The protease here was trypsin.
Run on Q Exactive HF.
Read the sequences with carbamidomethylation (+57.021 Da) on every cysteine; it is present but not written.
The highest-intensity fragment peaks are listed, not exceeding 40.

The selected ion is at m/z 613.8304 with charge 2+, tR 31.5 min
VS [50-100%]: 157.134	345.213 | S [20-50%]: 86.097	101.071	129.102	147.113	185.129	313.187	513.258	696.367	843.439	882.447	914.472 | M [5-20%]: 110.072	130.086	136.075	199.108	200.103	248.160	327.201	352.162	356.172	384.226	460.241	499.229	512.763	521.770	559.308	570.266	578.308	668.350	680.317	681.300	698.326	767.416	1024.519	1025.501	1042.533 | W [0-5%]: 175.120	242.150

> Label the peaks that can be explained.
147.113 -> y(1) +K; 248.160 -> y(2) +T; 345.213 -> y(3) +P; 460.241 -> y(4) +D; 559.308 -> y(5) +V; 696.367 -> y(6) +H; 843.439 -> y(7) +F; 914.472 -> y(8) +A; 1042.533 -> y(9) +Q; 521.770 -> y(9)++; 578.308 -> y(10)++ +L; 185.129 -> b(2) +AL; 313.187 -> b(3) +Q; 384.226 -> b(4) +A; 668.350 -> b(6) +FH; 767.416 -> b(7) +V; 882.447 -> b(8) +D; 129.102 -> y(1)-H2O; 130.086 -> y(1)-NH3; 327.201 -> y(3)-H2O; 1024.519 -> y(9)-H2O; 1025.501 -> y(9)-NH3; 512.763 -> y(9)-H2O++; 513.258 -> y(9)-NH3++; 157.134 -> a(2); 199.108 -> internal PT; 200.103 -> internal QA; 242.150 -> internal LQ; 352.162 -> internal HVD; 356.172 -> internal AFH; 499.229 -> internal FHVD; 86.097 -> immonium L/I; 101.071 -> immonium Q; 110.072 -> immonium H

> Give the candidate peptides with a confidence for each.
1. ALQAFHVDPTK - 99%

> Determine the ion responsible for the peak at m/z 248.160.
The signal at m/z 248.160 is annotated y(2): the last 2 residues (TK), charge 1+.

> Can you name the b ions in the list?
b2, b3, b4, b6, b7 and b8.

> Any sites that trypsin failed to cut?
No.

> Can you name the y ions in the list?
y1, y2, y3, y4, y5, y6, y7, y8, y9 and y10.